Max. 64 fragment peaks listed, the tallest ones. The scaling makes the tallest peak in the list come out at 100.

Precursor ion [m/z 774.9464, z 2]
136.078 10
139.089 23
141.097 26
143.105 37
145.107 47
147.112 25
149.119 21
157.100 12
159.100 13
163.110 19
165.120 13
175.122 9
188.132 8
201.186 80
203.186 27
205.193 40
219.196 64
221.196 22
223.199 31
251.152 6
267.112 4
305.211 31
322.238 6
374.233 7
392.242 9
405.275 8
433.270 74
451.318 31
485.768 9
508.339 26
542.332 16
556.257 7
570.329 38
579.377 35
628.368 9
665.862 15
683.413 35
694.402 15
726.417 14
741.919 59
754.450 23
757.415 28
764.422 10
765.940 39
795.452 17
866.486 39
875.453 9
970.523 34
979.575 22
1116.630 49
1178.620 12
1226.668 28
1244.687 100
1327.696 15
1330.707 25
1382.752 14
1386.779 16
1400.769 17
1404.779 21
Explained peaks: y1 +K(itraq8) at 451.318; y2 +G at 508.339; y3 +A at 579.377; y4 +D at 694.402; y5 +T at 795.452; y6 +A at 866.486; y7 +L at 979.575; y8 +H at 1116.630; b1 +(itraq8)-Q at 433.270; b2 +H at 570.329; b3 +L at 683.413; b4 +A at 754.450; b6 +TD at 970.523; b6++ at 485.768; a1 at 405.275; a2 at 542.332; p-H2O++ at 765.940; cleaved tag at 305.211
Likeliest peptide: (itraq8)-QHLATDAGK(itraq8) - 90%
PTMs: an iTRAQ 8-plex tag on the N-terminus and an iTRAQ 8-plex tag on K9; Elemental formula: C53[13C]14H113N19[15N]2O20; Theoretical neutral mass: 1547.8881 Da; Mass error: -6.4 ppm; Cleavages seen: 8 of 8; Order taken from the database: none

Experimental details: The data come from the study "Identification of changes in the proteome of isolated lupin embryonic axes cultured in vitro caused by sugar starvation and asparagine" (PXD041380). Organisms in this study: Lupinus albus and Lupinus mutabilis. Axes ground in liquid nitrogen, Tris buffer extraction, TCA/acetone precipitation, FASP digestion, iTRAQ 8plex labelling, pooled, high-pH reversed-phase fractionation (25 fractions), LC-MS/MS on Q Exactive. Experimental condition: material: embryonic axes; time: 96 h in vitro culture; medium: Heller medium. The protein sample was treated with trypsin for digestion. Instrument of acquisition: Q Exactive.